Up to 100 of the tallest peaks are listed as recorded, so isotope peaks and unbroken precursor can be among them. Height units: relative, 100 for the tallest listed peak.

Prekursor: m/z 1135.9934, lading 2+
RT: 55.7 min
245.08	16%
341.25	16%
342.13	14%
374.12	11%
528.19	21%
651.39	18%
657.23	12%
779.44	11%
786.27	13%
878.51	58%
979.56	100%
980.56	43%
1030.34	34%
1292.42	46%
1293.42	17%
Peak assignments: {"1292.42": "y11", "341.25": "b3", "651.39": "b5", "779.44": "b6", "878.51": "b7", "979.56": "b8", "245.08": "y2-H2O", "342.13": "int PED", "374.12": "int DEE", "528.19": "int PEDAD", "657.23": "int PEDADE", "980.56": "b8 isotope", "1293.42": "y11 isotope"}
Top hit: KLVFYQVTPEDADEEEDDE
Assignment confidence: 0.90
Could also be: -
Modifications: none
Precursor error: -1.2 ppm
Explained intensity: 89%
Protein: Large ribosomal subunit protein eL22B (RPL22B, P56628)
Order not fixed by the main ion series: K1-V3, F4-Y5, P9-E19

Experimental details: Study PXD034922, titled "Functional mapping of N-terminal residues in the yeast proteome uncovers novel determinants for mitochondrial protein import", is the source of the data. Taxonomy: Saccharomyces cerevisiae. Enzyme used for proteolysis: trypsin. Acquired on Q Exactive with HCD.